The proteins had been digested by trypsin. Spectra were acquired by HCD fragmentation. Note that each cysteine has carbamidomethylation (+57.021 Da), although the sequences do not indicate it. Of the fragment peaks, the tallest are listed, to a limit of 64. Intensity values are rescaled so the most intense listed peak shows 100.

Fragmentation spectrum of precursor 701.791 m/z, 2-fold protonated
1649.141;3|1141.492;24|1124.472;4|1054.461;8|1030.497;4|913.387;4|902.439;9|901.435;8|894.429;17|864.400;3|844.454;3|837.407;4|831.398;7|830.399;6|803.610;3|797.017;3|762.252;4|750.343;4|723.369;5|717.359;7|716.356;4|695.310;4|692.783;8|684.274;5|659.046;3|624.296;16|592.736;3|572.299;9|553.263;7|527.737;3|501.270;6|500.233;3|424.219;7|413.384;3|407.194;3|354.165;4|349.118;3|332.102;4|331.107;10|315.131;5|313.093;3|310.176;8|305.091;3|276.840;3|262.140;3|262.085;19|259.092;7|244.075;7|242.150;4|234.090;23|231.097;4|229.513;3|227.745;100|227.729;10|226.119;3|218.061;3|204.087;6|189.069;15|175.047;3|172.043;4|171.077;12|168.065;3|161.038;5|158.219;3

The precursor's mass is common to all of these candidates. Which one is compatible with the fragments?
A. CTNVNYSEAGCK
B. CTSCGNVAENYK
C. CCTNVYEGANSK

The answer is B.

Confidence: 99%
Assignments:
  234.090 a2
  244.075 b2-H2O
  262.085 b2
  305.091 int. SCG
  310.176 y2
  315.131 int. AEN
  331.107 b3-H2O
  332.102 int. CGN
  349.118 b3
  407.194 y3-NH3
  424.219 y3
  527.737 y9++
  553.263 y4
  624.296 y5
  692.783 p-H2O++
  723.369 y6
  762.252 b7-NH3
  837.407 y7
  894.429 y8
  1054.461 y9
  1124.472 y10-NH3
  1141.492 y10
Likely also present: EELQANGSAPAADK (2+), giving b2 259.092, y2 262.140, b4 500.233, y6 572.299, y8 716.356, y9 830.399, y10 901.435